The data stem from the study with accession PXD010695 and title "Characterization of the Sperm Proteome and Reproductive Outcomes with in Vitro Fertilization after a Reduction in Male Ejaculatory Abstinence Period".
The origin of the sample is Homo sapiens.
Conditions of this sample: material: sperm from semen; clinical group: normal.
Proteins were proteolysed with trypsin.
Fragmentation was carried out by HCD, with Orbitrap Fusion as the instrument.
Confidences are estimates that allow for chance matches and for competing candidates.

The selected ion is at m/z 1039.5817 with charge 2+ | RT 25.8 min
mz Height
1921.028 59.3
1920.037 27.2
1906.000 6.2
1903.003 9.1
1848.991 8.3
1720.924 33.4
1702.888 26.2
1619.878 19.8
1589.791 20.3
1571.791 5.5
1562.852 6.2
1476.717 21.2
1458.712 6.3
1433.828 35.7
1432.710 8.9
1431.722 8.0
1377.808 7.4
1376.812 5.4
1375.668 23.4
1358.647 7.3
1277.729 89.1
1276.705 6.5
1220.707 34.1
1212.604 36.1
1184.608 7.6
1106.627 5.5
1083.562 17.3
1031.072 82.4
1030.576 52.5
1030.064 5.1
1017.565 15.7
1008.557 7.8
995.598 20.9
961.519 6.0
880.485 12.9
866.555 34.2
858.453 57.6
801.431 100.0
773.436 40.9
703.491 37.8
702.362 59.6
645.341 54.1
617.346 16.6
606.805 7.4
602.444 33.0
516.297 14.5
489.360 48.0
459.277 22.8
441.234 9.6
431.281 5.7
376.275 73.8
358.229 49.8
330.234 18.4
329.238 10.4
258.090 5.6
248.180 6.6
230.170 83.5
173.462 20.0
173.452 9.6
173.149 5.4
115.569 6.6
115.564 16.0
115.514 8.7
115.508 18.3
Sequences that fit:
#1 (+229.16)-QTGEGVGPQEYTLLK(+229.16), 99%
Modified residues: a TMT 6/10/11-plex tag on the N-terminus and a TMT 6/10/11-plex tag on K15 | Formula: C87[13C]8H154N20[15N]2O29 | Mass error: +1.3 ppm | Backbone bonds with an ion: 13 of 14 | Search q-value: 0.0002 | From protein: Leucine--tRNA ligase, cytoplasmic (LARS1, Q9P2J5) | Residues: 254-268 | Protein's organism: Homo sapiens
Ion assignments: {"tag ion": 230.170, "a1": 330.234, "b1": 358.229, "y1": 376.275, "a2": 431.281, "b2": 459.277, "y2": 489.360, "b3": 516.297, "y3": 602.444, "a4": 617.346, "b4": 645.341, "b5": 702.362, "y4": 703.491, "a6": 773.436, "b6": 801.431, "b7": 858.453, "y5": 866.555, "y6": 995.598, "p-H2O++": 1030.576, "p-NH3++": 1031.072, "b9": 1083.562, "y7-NH3": 1106.627, "a10": 1184.608, "b10": 1212.604, "y8": 1220.707, "y9": 1277.729, "b11-NH3": 1358.647, "b11": 1375.668, "y11": 1433.828, "b12-H2O": 1458.712, "b12": 1476.717, "y12": 1562.852, "b13-H2O": 1571.791, "b13": 1589.791, "y13": 1619.878, "b14": 1702.888, "y14": 1720.924}